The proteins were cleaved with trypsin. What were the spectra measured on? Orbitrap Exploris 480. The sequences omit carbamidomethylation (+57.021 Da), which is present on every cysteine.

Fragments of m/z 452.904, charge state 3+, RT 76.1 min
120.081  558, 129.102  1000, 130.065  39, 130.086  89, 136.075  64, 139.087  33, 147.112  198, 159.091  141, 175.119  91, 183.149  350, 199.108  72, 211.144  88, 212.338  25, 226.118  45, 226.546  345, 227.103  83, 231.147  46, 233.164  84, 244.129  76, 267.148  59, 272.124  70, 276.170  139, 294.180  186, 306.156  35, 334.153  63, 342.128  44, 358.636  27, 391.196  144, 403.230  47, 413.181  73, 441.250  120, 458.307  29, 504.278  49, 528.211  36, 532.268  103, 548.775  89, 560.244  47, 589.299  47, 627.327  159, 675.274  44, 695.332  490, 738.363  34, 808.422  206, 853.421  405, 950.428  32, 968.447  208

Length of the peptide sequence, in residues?
Length: 10 residues.

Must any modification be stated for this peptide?
No modifications to list.

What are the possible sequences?
IFKDPEWFFK [0.99]

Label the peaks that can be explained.
129.102 is y_1-H2O | 120.081 is imm(F) | 853.421 is y_6 | 968.447 is y_7 | 147.112 is y_1 | 294.180 is y_2 | 627.327 is y_4 | 391.196 is int. FKD | 159.091 is imm(W) | 276.170 is y_2-H2O | 441.250 is y_3 | 532.268 is b_8(2+) | 130.086 is y_1-NH3 | 548.775 is y_8(2+) | 233.164 is a_2 | 244.129 is b_4-NH3(2+) | 413.181 is int. PEW | 504.278 is b_4 | 342.128 is int. DPE | 738.363 is y_5-H2O | 950.428 is y_7-H2O

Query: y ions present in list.
y1, y2, y3, y4, y6, y7 and y8.

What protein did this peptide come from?
UDP-2,3-diacylglucosamine hydrolase (CBS1_04690, A0ABX5QRM8), residues 289 to 298.